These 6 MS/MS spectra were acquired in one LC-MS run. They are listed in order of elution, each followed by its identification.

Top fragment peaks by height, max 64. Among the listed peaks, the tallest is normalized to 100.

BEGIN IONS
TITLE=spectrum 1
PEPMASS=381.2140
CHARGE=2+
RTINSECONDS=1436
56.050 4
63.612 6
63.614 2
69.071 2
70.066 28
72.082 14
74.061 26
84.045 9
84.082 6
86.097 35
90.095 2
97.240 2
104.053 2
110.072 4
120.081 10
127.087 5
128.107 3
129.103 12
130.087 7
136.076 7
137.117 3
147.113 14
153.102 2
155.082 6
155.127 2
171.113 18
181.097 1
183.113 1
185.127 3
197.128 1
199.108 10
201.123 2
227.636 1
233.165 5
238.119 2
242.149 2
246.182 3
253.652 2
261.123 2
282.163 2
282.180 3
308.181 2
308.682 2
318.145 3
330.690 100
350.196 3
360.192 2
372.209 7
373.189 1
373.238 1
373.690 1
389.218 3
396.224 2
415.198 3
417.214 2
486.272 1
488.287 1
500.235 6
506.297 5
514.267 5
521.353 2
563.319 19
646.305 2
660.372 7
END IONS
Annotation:
- 147.113: y1
- 246.182: y2
- 506.297: y4
- 253.652: y4(2+)
- 563.319: y5
- 282.163: y5(2+)
- 660.372: y6
- 330.690: y6(2+)
- 199.108: b2
- 129.103: y1-H2O
- 130.087: y1-NH3
- 488.287: y4-H2O
- 181.097: b2-H2O
- 238.119: b3-H2O
- 74.061: a1
- 171.113: a2
- 372.209: precursor-H2O(2+)
- 127.087: int(PG-CO)
- 155.082: int(PG)
- 261.123: int(PY)
- 318.145: int(GPY)
- 360.192: int(PYV)
- 415.198: int(PGPY)
- 417.214: int(GPYV)
- 514.267: int(PGPYV)
- 70.066: P immonium
- 72.082: V immonium
- 84.082: K-NH3 immonium
- 136.076: Y immonium
Likeliest peptide: TPGPYVK
ID confidence: 0.98
Modifications: none; Cleavages seen: 5 of 6; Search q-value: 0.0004; Source protein: Adenylyl cyclase-associated protein (capt, Q9VPX6)

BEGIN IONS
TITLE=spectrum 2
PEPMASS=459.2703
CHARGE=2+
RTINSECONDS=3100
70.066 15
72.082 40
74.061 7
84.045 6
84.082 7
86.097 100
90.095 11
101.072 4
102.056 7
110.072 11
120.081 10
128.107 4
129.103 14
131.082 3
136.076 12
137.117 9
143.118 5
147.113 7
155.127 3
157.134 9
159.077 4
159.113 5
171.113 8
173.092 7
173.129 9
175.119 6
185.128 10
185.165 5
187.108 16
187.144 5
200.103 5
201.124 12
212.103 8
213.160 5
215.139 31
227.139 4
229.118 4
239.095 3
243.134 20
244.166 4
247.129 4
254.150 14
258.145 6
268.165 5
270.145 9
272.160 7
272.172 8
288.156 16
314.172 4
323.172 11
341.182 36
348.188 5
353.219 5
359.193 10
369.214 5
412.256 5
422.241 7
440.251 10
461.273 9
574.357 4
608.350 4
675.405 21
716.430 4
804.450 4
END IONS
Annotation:
- 147.113: y1
- 348.188: y3
- 461.273: y4
- 574.357: y5
- 675.405: y6
- 804.450: y7
- 243.134: b2
- 129.103: y1-H2O
- 215.139: a2
- 74.061: T immonium
- 84.045: E-H2O immonium
- 84.082: K-NH3 immonium
- 86.097: L/I immonium
- 102.056: E immonium
Likeliest peptide: LETILNSK
ID confidence: 0.99
Modifications: none; Cleavages seen: 6 of 7; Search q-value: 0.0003; Source protein: FI07923p (Karybeta3, Q9VN44)

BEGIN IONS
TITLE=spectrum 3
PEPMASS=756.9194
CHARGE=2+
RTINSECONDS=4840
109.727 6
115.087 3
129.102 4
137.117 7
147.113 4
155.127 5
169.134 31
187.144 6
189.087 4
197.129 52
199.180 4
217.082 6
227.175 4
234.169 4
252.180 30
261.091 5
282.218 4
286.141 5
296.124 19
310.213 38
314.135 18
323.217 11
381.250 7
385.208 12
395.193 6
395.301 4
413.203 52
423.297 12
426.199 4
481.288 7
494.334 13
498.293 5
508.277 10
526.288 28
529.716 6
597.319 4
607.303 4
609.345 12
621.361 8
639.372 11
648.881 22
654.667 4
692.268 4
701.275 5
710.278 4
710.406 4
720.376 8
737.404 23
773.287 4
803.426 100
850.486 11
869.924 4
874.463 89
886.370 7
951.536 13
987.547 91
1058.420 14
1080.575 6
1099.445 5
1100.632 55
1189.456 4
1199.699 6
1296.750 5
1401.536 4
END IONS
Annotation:
- 147.113: y1
- 607.303: y6
- 803.426: y8
- 874.463: y9
- 987.547: y10
- 1100.632: y11
- 1199.699: y12
- 1296.750: y13
- 648.881: y13(2+)
- 217.082: b2
- 314.135: b3
- 413.203: b4
- 526.288: b5
- 639.372: b6
- 710.406: b7
- 129.102: y1-H2O
- 296.124: b3-H2O
- 395.193: b4-H2O
- 508.277: b5-H2O
- 621.361: b6-H2O
- 189.087: a2
- 286.141: a3
- 385.208: a4
- 498.293: a5
- 169.134: int(PV-CO)
- 197.129: int(PV)
- 199.180: int(II-CO)
- 227.175: int(II)
- 310.213: int(PVI)
- 381.250: int(IAPV)
- 423.297: int(PVII)
- 494.334: int(PVIIA)
Likeliest peptide: DTPVIIAPVNSTSAK
ID confidence: 0.99
Modifications: none; Cleavages seen: 8 of 14; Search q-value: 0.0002; Source protein: Probable arginine--tRNA ligase, cytoplasmic (ArgRS, Q9VXN4)

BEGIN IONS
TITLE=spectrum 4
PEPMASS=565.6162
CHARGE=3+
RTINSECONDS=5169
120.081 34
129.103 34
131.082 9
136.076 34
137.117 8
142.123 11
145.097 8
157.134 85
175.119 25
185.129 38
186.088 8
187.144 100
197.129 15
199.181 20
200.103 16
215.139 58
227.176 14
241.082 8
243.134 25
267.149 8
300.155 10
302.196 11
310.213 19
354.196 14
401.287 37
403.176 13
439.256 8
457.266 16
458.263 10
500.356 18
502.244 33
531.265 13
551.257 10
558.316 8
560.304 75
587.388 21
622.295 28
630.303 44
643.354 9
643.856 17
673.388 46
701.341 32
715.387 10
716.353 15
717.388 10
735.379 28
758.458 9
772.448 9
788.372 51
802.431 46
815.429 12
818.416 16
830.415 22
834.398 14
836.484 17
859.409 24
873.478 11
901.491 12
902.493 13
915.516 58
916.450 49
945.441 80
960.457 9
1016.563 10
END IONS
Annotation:
- 175.119: y1
- 403.176: y2
- 502.244: y3
- 630.303: y4
- 701.341: y5
- 788.372: y6
- 859.409: y7
- 960.457: y8
- 186.088: b2
- 551.257: b5
- 622.295: b6
- 735.379: b7
- 818.416: b8-H2O
- 300.155: int(DAI)
Likeliest peptide: ANLHDAITASAQVC[Nethylmaleimide]R
ID confidence: 0.99
Modifications: N-ethylmaleimide on C14; Cleavages seen: 11 of 14; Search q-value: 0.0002; Source protein: Serine/threonine-protein kinase polo (polo, P52304)

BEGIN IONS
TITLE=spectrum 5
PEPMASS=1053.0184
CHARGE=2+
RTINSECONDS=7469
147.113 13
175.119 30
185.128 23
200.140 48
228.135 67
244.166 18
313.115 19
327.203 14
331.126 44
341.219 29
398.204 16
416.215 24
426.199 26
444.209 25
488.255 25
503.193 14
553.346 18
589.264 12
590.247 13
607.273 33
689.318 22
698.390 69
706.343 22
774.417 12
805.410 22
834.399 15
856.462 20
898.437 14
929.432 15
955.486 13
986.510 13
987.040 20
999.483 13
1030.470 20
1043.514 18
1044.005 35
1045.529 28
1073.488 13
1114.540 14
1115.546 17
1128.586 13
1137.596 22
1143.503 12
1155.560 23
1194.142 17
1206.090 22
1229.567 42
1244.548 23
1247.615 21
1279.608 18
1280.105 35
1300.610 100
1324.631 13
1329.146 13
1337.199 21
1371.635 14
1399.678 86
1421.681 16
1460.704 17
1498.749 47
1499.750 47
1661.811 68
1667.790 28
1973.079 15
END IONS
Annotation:
- 147.113: y1
- 488.255: y3
- 698.390: y5
- 856.462: y7
- 1114.540: y9
- 1229.567: y10
- 1300.610: y11
- 1399.678: y12
- 1498.749: y13
- 1661.811: y14
- 331.126: b3
- 444.209: b4
- 607.273: b5
- 706.343: b6
- 805.410: b7
- 313.115: b3-H2O
- 426.199: b4-H2O
- 589.264: b5-H2O
- 590.247: b5-NH3
- 689.318: b6-NH3
- 416.215: a4
- 1044.005: precursor-H2O(2+)
- 200.140: int(NI-CO)
- 228.135: int(NI)
- 1115.546: y9 13C
- 1499.750: y13 13C
Likeliest peptide: ESNIYVVADEEGTPIC[Nethylmaleimide]LK
ID confidence: 0.90
Modifications: N-ethylmaleimide on C16; Cleavages seen: 11 of 17; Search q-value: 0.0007

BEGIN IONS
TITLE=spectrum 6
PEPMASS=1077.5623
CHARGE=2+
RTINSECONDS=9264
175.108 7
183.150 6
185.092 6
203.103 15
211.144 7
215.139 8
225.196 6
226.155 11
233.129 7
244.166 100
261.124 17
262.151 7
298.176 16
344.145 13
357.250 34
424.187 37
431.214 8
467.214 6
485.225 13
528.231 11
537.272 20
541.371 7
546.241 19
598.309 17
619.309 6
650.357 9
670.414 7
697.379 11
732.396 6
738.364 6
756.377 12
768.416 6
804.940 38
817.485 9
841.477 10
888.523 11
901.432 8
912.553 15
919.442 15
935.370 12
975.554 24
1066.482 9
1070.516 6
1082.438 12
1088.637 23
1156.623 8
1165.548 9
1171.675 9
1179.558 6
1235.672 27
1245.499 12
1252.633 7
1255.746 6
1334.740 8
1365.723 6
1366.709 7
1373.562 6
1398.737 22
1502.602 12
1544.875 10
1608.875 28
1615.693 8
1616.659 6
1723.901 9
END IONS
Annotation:
- 244.166: y2
- 357.250: y3
- 541.371: y5
- 670.414: y6
- 817.485: y7
- 888.523: y8
- 975.554: y9
- 1088.637: y10
- 1235.672: y11
- 1398.737: y12
- 1608.875: y14
- 804.940: y14(2+)
- 1723.901: y15
- 203.103: b2
- 431.214: b4
- 546.241: b5
- 756.377: b7
- 919.442: b8
- 1066.482: b9
- 1179.558: b10
- 226.155: y2-H2O
- 1171.675: y11-CH4SO
- 1334.740: y12-CH4SO
- 1544.875: y14-CH4SO
- 185.092: b2-H2O
- 298.176: b3-H2O
- 528.231: b5-H2O
- 738.364: b7-H2O
- 901.432: b8-H2O
- 175.108: a2
- 183.150: int(PL-CO)
- 211.144: int(PL)
- 215.139: int(TL)
- 344.145: int(LDD)
- 424.187: int(LYM[Oxidation])
- 537.272: int(LYM[Oxidation]L)
Likeliest peptide: TTLDDPLYM[Oxidation]LSAFEAIIPK
ID confidence: 0.99
Modifications: oxidation on M9; Cleavages seen: 13 of 18; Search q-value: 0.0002; Source protein: carboxylesterase (gas, Q8IGQ2)

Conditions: Sample from Drosophila melanogaster. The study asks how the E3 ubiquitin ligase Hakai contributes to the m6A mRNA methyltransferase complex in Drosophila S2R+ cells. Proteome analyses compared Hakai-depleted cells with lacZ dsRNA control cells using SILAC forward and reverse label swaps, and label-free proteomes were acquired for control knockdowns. Sample conditions: strain: S2R+; material: cells; silac mix: Hakai knockdown (heavy) vs lacZ control knockdown (light), forward. The protease here was trypsin. Peptides were fragmented with HCD and the spectra were recorded on Q Exactive Plus.